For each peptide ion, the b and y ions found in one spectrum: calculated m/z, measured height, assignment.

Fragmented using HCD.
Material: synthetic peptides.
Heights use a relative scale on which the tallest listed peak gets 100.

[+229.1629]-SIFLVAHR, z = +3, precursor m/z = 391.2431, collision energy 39
```
(156.593, 14) [y2^2]
(175.119, 93) [y1]
(192.111, 8) [y3^2]
(241.645, 4) [y4^2]
(312.178, 22) [y2]
(317.202, 88) [b1]
(383.215, 65) [y3]
(430.286, 100) [b2]
(482.283, 38) [y4]
(577.355, 56) [b3]
(595.367, 9) [y5]
(690.439, 10) [b4]
```

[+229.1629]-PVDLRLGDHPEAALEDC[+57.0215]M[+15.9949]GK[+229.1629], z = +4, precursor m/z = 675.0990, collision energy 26
```
(290.670, 16) [y3^2]
(370.685, 46) [y4^2]
(376.276, 15) [y1]
(428.199, 25) [y5^2]
(433.297, 100) [y2]
(486.935, 9) [b11^3]
(492.720, 8) [y6^2]
(510.614, 24) [b12^3]
(534.293, 74) [b13^3]
(541.318, 62) [b3]
(548.322, 12) [b8^2]
(549.262, 8) [y7^2]
(571.988, 26) [b14^3]
(580.333, 44) [y3]
(584.781, 2) [y8^2]
(615.002, 44) [b15^3]
(616.851, 36) [b9^2]
(620.299, 1) [y9^2]
(653.344, 56) [b16^3]
(706.688, 29) [b17^3]
(719.693, 37) [y17^3]
(729.899, 6) [b11^2]
(733.347, 10) [y11^2]
(740.363, 16) [y4]
(755.700, 17) [b18^3]
(765.417, 10) [b12^2]
(774.707, 4) [b19^3]
(800.936, 38) [b13^2]
(855.390, 24) [y5]
(857.478, 31) [b14^2]
(921.999, 39) [b15^2]
(979.513, 29) [b16^2]
(984.433, 14) [y6]
(1059.528, 5) [b17^2]
(1095.636, 3) [b8]
(1097.517, 2) [y7]
```

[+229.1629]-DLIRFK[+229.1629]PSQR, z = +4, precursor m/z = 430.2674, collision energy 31
```
(175.119, 28) [y1]
(244.135, 10) [y4^2]
(303.178, 2) [y2]
(345.197, 53) [b1]
(364.237, 16) [b4^2]
(383.235, 3) [y7^3]
(390.210, 5) [y3]
(411.269, 23) [b6^3]
(420.929, 3) [y8^3]
(422.764, 22) [y5^2]
(437.771, 1) [b5^2]
(443.620, 4) [b7^3]
(458.281, 49) [b2]
(458.624, 100) [y9^3]
(472.631, 20) [b8^3]
(487.262, 39) [y4]
(496.298, 43) [y6^2]
(515.317, 39) [b9^3]
(571.365, 10) [b3]
(708.442, 1) [b8^2]
(874.535, 1) [b5]
```